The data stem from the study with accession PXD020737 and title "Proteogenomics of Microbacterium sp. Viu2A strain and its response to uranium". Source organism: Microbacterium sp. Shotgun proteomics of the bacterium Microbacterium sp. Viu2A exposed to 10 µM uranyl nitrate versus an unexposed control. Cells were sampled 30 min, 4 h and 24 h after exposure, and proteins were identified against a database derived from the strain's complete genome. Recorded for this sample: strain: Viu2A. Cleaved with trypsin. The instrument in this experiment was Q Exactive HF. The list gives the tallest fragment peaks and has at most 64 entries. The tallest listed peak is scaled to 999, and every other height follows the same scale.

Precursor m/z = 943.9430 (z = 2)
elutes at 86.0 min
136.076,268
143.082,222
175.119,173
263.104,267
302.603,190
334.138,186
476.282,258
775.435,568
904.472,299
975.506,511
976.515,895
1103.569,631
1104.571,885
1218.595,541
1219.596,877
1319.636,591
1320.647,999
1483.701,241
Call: AAFDYTDGAAEGELSLTR
ID confidence: secure
Competing matches: -
Elemental formula: C81H123N21O31
Calculated mass: 1885.8694 Da
Mass error: +1.1 ppm
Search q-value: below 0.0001
Stretches of unproven order: F3-Y5, G8-A9, G12-L14, S15-T17
Labelled peaks:
175.12  y1 +R
476.28  y4 +SLT
775.44  y7 +GEL
904.47  y8 +E
975.51  y9 +A
1103.57  y11 +GA
1218.60  y12 +D
1319.64  y13 +T
143.08  b2 +AA
263.10  int FD
334.14  int AFD
136.08  immonium Y